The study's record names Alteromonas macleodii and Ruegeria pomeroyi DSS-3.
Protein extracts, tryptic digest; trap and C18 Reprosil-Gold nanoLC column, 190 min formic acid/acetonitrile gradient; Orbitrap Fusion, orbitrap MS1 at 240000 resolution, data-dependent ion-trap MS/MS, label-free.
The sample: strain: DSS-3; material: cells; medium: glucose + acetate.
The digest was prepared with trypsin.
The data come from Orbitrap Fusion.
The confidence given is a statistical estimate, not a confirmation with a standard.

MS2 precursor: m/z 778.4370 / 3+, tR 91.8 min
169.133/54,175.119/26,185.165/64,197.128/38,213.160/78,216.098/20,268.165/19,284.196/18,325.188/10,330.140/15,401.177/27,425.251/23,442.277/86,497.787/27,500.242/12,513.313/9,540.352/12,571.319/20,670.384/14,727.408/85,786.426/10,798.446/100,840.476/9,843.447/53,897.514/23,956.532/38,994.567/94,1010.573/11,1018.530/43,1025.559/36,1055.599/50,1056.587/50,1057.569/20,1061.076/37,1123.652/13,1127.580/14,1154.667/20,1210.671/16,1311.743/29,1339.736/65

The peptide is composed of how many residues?
23 residues long.

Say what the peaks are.
ion	m/z
y1+	175.119
y4+	442.277
y5+	571.319
y6+	670.384
y7+	727.408
y8+	798.446
y9+	897.514
y10+	994.567
y10++	497.787
y20++	1025.559
y21++	1061.076
b2+	213.160
b3+	284.196
b10+	1010.573
b11+	1123.652
b13+	1339.736
y4-NH3+	425.251
a2+	185.165
a13+	1311.743
internal-PV-CO	169.133
internal-PV	197.128
internal-APV	268.165
internal-PVAG	325.188

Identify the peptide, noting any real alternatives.
- VLAPVRPGYGLSEPVAGVEPGLR 0.99
Another precursor seems to contribute: TNNAVVIGSWAPVAR, 2+, precursor 777.92. Ions: b2+ 216.098, b3+ 330.140, b4+ 401.177, y5+ 513.313, y7+ 786.426, y8+ 843.447, y9+ 956.532, y10+ 1055.599, y11+ 1154.667